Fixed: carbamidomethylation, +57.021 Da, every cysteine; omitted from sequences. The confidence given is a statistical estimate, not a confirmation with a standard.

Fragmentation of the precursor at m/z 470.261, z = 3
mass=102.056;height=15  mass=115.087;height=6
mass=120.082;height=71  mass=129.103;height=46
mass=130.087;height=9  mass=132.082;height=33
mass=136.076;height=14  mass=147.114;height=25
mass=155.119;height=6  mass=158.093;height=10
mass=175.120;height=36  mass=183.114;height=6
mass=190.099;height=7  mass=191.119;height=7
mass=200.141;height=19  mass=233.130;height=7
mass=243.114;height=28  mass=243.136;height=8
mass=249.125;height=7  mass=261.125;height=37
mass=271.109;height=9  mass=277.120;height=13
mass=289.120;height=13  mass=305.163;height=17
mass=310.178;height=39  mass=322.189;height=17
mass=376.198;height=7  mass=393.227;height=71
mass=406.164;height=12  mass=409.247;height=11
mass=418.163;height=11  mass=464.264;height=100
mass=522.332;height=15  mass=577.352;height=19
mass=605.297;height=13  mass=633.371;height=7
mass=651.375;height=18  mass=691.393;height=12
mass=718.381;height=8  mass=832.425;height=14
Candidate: AKFEELNIAAFR, secure
Formula: C65H101N17O18
Theoretical neutral mass: 1407.7510 Da
Bond coverage: 8 of 11
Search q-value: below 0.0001
Measured neutral mass: 1407.761 Da
Assigned peaks:
mz,ion
464.264,y4
393.227,y3
120.082,Imm-F
175.120,y1
577.352,y5
200.141,b2
305.163,y2-NH3
322.189,y2
102.056,Imm-E
832.425,b7
277.120,internal-FE
605.297,b5
406.164,internal-FEE
691.393,y6
158.093,y1-NH3
243.136,internal-EL
718.381,b6
249.125,internal-FE-CO
376.198,y3-NH3
183.114,b2-NH3

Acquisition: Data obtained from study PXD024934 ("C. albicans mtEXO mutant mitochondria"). The specimen is from Candida albicans. Digestion enzyme: trypsin. Fragment spectra were generated by HCD and measured on LTQ Orbitrap Elite.